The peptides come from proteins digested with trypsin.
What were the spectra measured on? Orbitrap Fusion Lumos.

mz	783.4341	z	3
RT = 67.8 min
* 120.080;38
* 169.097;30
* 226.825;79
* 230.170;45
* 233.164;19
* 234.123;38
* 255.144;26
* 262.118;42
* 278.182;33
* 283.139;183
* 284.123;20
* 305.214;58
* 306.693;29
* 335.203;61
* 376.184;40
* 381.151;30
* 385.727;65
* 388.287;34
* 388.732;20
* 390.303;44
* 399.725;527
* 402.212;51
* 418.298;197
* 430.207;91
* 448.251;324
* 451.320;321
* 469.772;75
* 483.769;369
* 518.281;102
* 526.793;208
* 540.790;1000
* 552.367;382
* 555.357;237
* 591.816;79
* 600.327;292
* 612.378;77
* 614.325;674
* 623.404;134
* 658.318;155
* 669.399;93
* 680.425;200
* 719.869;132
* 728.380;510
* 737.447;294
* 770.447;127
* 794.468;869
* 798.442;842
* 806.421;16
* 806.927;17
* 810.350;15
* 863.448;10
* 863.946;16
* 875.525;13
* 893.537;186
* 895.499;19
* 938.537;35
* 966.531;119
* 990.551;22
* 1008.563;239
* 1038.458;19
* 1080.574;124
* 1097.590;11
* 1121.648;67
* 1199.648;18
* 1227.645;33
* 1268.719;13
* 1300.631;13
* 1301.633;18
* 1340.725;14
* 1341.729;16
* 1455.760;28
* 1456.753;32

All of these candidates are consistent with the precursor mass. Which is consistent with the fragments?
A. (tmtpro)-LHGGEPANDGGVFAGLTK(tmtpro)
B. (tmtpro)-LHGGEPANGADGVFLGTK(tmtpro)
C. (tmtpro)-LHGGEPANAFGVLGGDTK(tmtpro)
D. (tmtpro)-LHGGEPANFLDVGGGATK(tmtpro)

Pick D, (tmtpro)-LHGGEPANFLDVGGGATK(tmtpro). b and y ions matched in the spectrum: 18 for A, 18 for B, 18 for C and 32 for D.

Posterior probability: 0.99
Identified fragments: 451.320 y1+; 552.367 y2+; 623.404 y3+; 680.425 y4+; 737.447 y5+; 794.468 y6+; 893.537 y7+; 1008.563 y8+; 1121.648 y9+; 1268.719 y10+; 418.298 b1+; 555.357 b2+; 278.182 b2++; 612.378 b3+; 306.693 b3++; 669.399 b4+; 335.203 b4++; 798.442 b5+; 399.725 b5++; 895.499 b6+; 448.251 b6++; 966.531 b7+; 483.769 b7++; 1080.574 b8+; 540.790 b8++; 1227.645 b9+; 614.325 b9++; 1340.725 b10+; 1455.760 b11+; 728.380 b11++; 806.421 b13++; 863.448 b15++; 388.732 y6-H2O++; 875.525 y7-H2O+; 990.551 y8-H2O+; 719.869 b11-NH3++; 390.303 a1+; 770.447 a5+; 938.537 a7+; 1199.648 a9+; 169.097 int(PA); 234.123 int(NF-CO); 262.118 int(NF); 283.139 int(PAN); 284.123 int(GEP); 376.184 int(FLD); 381.151 int(HGGE); 430.207 int(PANF); 658.318 int(PANFLD); 120.080 imm F; 305.214 whole tag; 806.927 b13++ 13C; 863.946 b15++ 13C; 1341.729 b10+ 13C; 1456.753 b11+ 13C